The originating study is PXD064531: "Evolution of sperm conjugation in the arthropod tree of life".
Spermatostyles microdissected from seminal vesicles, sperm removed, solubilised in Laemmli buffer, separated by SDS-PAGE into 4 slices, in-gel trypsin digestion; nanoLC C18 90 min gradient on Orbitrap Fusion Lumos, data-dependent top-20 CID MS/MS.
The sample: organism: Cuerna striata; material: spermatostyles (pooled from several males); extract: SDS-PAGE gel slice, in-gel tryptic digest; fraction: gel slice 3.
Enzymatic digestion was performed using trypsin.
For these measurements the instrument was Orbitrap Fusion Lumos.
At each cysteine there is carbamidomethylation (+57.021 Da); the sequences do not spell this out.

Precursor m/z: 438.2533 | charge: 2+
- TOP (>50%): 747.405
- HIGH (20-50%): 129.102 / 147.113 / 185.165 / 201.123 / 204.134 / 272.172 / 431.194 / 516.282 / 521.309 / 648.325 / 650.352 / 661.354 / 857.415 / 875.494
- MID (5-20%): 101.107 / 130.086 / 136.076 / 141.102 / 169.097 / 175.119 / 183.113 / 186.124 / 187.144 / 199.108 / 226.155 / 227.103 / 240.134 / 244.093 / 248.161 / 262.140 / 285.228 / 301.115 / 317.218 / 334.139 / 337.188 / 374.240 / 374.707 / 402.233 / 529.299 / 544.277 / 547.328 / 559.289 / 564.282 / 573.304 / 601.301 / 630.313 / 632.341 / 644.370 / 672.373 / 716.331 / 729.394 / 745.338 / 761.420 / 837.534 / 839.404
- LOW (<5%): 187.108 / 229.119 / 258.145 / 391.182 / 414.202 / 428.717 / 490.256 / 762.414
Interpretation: KPEFGIGK, 0.99
Mods: none | Theoretical neutral mass: 874.4913 Da | Backbone bonds with an ion: 7 of 7 | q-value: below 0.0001 | Protein match: DM10 domain-containing protein (g.18644, A0A1B6FPJ2) | Protein positions: 37-44 | Neutral mass: 874.492 Da
Ion assignments: 101.107 -> a1 | 129.102 -> y1-H2O | 130.086 -> y1-NH3 | 147.113 -> y1 | 186.124 -> y2-H2O | 187.108 -> y2-NH3 | 204.134 -> y2 | 226.155 -> b2 | 317.218 -> y3 | 334.139 -> internal-EFG | 337.188 -> b3-H2O | 374.240 -> y4 | 431.194 -> internal-PEFG | 521.309 -> y5 | 544.277 -> internal-PEFGI | 559.289 -> b5 | 601.301 -> internal-PEFGIG | 632.341 -> y6-H2O | 650.352 -> y6 | 672.373 -> b6 | 729.394 -> b7 | 747.405 -> y7 | 875.494 -> prec